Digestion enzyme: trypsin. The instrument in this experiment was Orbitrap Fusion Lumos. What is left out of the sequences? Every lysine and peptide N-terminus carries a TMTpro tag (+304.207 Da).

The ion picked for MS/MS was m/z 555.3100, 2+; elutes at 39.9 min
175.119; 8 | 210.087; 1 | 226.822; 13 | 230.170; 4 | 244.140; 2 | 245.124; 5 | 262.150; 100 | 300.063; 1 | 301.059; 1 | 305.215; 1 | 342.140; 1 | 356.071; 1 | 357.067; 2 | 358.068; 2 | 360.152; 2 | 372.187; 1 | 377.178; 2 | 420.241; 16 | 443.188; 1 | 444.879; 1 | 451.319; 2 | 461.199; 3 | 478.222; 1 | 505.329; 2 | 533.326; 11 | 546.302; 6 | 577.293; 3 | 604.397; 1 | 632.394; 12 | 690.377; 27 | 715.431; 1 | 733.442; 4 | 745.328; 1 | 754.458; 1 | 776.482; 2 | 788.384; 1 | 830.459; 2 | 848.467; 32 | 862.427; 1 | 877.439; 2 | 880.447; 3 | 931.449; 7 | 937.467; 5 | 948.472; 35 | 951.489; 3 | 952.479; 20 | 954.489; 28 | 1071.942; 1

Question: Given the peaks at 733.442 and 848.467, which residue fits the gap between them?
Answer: The observed gap, 115.025, agrees with the residue mass of aspartate (D), 115.027.

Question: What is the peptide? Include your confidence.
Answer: DIVTDSR, probability 99%

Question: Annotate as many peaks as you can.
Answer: y1 +R 175.119, y2 +S 262.150, y3 +D 377.178, y4 +T 478.222, y5 +V 577.293, y6 +I 690.377, b1 +D 420.241, b2 +I 533.326, b3 +V 632.394, b4 +T 733.442, b5 +D 848.467, y2-H2O 244.140, y2-NH3 245.124, y3-NH3 360.152, y4-NH3 461.199, b4-H2O 715.431, b5-H2O 830.459, a2 505.329, a3 604.397, parent-H2O^2 546.302, intact tag 305.215

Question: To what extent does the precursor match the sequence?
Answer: theoretical_mz=555.3097; error=+0.5 ppm.

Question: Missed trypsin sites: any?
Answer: Zero missed sites.